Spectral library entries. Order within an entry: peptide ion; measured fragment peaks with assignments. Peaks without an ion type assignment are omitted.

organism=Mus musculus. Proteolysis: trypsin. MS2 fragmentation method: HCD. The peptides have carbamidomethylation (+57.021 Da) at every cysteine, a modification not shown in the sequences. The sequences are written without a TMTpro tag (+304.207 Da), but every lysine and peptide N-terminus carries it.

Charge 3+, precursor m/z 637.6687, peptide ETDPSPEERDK
227.103 3 int(PE)
305.215 3 intact tag
361.728 5 y3++
426.250 10 y4++
434.258 5 b1
451.321 6 y1
530.784 5 y6-NH3++
539.296 3 y6++
566.349 3 y2
622.334 4 a3
631.340 100 y8++
650.333 63 b3
730.844 2 b10++
739.375 4 y10++
834.418 6 b5
1060.510 2 b7
1261.673 4 y8
1477.752 2 y10
Est. probability: 0.98